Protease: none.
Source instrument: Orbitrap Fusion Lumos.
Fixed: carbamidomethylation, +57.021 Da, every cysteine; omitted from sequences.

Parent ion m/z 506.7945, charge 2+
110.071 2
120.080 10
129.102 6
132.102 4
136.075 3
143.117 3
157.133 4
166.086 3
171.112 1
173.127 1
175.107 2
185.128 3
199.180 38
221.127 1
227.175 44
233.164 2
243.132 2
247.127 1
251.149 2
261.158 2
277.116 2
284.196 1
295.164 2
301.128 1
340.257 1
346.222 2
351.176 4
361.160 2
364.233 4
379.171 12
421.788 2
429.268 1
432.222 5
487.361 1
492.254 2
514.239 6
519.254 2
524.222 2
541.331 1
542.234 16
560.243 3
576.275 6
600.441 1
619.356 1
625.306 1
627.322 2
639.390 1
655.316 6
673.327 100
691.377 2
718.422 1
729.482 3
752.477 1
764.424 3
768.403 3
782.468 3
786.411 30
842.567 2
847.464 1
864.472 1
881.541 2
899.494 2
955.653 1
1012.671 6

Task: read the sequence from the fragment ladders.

The precursor, m/z 506.7945 with charge state 2+, has neutral mass 1011.574 Da.

y series, reading in from the C-terminus, initial value water plus a proton (19.018):
y1 132.102: +113.084 = L/I
y2 295.164: +163.062 = Y
y3 432.222: +137.058 = H
y4 519.254: +87.032 = S
y5 576.275: +57.021 = G
y6 673.327: +97.052 = P
y7 786.411: +113.084 = L/I
y8 899.494: +113.083 = L/I
Delta (MH+ - last y): 113.09 = L/I

The b ladder begins at 1.007 (a proton) and is read from the N-terminus:
b2 227.175: +226.168 = possibly L/I + L/I
b3 340.257: +113.082 = L/I
b? 718.422: +378.165 = a stretch of undetermined residues
Taking water and the last b ion from MH+ leaves 276.15 = a gap that may be L/I + Y (this step gives no order)

matched_peptide = LLLPGSHYL; calculated_mass = 1011.575 Da. These steps cannot tell L from I.

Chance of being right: 99%
Fragment assignments:
132.102: y1
295.164: y2
432.222: y3
519.254: y4
576.275: y5
673.327: y6
786.411: y7
899.494: y8
227.175: b2
340.257: b3
718.422: b7
655.316: y6-18
768.403: y7-18
199.180: a2
301.128: int HY
379.171: int PGSH
542.234: int PGSHY
110.071: Imm-H
136.075: Imm-Y